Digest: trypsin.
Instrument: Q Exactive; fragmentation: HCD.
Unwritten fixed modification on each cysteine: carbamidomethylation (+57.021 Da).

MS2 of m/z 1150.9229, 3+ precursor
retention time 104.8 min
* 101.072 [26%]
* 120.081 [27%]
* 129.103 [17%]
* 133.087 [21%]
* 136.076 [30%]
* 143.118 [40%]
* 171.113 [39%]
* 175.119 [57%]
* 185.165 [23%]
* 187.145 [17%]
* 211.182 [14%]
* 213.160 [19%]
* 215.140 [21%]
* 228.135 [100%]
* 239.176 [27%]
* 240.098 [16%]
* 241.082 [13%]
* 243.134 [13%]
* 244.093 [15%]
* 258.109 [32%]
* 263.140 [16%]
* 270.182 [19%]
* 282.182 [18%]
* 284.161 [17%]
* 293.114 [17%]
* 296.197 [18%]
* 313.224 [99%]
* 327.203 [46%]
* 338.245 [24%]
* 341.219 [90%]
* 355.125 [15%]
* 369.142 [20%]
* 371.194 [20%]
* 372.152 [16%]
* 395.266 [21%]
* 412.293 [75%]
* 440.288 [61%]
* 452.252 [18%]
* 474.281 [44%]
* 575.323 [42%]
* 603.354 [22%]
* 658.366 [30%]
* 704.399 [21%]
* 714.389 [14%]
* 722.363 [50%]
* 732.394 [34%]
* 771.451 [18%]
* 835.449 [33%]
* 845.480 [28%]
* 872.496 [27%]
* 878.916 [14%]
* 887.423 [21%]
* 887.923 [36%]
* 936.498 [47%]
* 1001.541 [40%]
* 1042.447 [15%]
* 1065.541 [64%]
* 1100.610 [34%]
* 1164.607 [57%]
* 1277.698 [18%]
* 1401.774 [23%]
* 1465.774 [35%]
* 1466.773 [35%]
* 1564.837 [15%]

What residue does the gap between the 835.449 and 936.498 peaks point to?
The spacing comes out at 101.049. That corresponds to threonine (T), residue mass 101.048.

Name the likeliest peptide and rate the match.
GLGLVYELGNEQDQQELVSTLVETLM[Oxidation]TGK[GG]R
Probability: 99%

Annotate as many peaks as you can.
ion	m/z
imm Q	101.072
imm Y	136.076
a2	143.118
b2	171.113
y1	175.119
int. LV-CO	185.165
int. TL-CO	187.145
int. LV	213.160
int. TL	215.140
b3	228.135
int. EQ-H2O	240.098
int. EL	243.134
int. NE	244.093
int. EQ	258.109
int. VY	263.140
int. GLV	270.182
int. YE	293.114
a4	313.224
b4	341.219
int. QEL	371.194
int. NEQ	372.152
a5	412.293
b5	440.288
y3	474.281
y4	575.323
b6	603.354
y5-CH4SO	658.366
a7	704.399
b7-H2O	714.389
y5	722.363
b7	732.394
y6-CH4SO	771.451
y6	835.449
b8	845.480
y7-CH4SO	872.496
y7	936.498
y8-CH4SO	1001.541
y8	1065.541
y9-CH4SO	1100.610
y9	1164.607
y10	1277.698
y12-CH4SO	1401.774
y12	1465.774
y12 13C	1466.773
y13	1564.837

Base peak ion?
Peak m/z 228.135 -> b3: the first 3 residues (GLG), charge 1+.

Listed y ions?
y1, y3, y4, y5, y6, y7, y8, y9, y10, y12 and y13.

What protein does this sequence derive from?
Proteasome adapter and scaffold protein ECM29 (ECPAS, Q5VYK3), residues 1008 to 1037.